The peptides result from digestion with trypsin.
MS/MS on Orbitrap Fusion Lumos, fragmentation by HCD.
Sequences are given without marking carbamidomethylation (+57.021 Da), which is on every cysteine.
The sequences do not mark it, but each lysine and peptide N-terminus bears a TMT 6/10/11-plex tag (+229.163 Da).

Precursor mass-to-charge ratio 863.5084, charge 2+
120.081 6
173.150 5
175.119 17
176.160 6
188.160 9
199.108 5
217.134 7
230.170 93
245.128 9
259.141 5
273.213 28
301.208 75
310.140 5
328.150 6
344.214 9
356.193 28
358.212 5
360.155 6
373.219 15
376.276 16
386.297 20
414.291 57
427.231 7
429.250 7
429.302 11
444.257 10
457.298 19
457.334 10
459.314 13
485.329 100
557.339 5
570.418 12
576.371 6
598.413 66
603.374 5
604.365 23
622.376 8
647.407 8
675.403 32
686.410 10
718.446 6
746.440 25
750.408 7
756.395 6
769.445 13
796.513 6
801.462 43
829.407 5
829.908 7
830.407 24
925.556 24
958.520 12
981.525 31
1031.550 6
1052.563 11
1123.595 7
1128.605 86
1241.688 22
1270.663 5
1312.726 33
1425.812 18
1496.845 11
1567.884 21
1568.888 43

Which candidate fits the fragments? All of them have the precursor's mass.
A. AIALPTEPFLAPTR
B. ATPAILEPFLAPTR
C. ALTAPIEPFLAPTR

The answer is AIALPTEPFLAPTR, option A.

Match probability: 99%
What each peak is: [(175.119, "y1 +R"), (373.219, "y3 +PT"), (444.257, "y4 +A"), (557.339, "y5 +L"), (801.462, "y7 +PF"), (1031.550, "y9 +TE"), (1128.605, "y10 +P"), (1241.688, "y11 +L"), (1312.726, "y12 +A"), (1425.812, "y13 +I"), (301.208, "b1 +A"), (414.291, "b2 +I"), (485.329, "b3 +A"), (598.413, "b4 +L"), (796.513, "b6 +PT"), (925.556, "b7 +E"), (259.141, "y2-17"), (356.193, "y3-17"), (427.231, "y4-17"), (273.213, "a1"), (386.297, "a2"), (457.334, "a3"), (570.418, "a4"), (199.108, "internal PT"), (217.134, "internal PF-28"), (245.128, "internal PF"), (310.140, "internal PTE-18"), (328.150, "internal PTE"), (358.212, "internal PFL"), (429.250, "internal PFLA"), (120.081, "imm(F)"), (230.170, "tag ion")]